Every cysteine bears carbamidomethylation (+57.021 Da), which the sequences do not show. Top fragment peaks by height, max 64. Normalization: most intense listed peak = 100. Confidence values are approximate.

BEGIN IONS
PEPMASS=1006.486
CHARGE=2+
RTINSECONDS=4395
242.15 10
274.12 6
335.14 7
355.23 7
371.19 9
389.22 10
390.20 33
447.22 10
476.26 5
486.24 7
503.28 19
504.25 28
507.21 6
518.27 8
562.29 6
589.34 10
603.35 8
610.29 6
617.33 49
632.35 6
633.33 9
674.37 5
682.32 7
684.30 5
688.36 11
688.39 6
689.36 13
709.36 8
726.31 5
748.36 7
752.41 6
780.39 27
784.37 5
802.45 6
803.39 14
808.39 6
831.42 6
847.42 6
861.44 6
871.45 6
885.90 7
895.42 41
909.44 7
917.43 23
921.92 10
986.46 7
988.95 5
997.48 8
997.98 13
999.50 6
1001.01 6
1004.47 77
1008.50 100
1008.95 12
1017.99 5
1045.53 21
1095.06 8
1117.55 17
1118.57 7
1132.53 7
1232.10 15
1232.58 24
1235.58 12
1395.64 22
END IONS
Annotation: 390.20 is y3 +DQK, 503.28 is y4 +I, 688.36 is y6 +GQ, 803.39 is y7 +D, 917.43 is y8 +N, 1004.47 is y9 +S, 1117.55 is y10 +I, 1232.58 is y11 +D, 1395.64 is y12 +Y, 885.90 is y15(2+) +FDL, 242.15 is b3 +AVA, 389.22 is b4 +F, 504.25 is b5 +D, 617.33 is b6 +L, 780.39 is b7 +Y, 895.42 is b8 +D, 1008.50 is b9 +I, 986.46 is y9-H2O, 486.24 is b5-H2O, 589.34 is a6, 997.48 is prec-H2O(2+), 997.98 is prec-NH3(2+), 447.22 is AFDL internal, 507.21 is DLYD internal
Proposed peptide: AVAFDLYDISNDGQIDQK
Certainty: 99%
Other possibilities: none
Formula: C88H134N22O32; Share of listed intensity explained: 66%; Cleavages seen: 12 of 17; Termini: one end was not made by the enzyme

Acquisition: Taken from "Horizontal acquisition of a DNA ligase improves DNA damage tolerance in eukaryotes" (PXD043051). The sample material stems from Adineta vaga. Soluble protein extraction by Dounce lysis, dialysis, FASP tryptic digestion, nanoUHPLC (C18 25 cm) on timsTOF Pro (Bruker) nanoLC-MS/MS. Sample conditions: material: whole animal soluble protein extract. The peptides result from digestion with trypsin. The measurements were made on timsTOF Pro.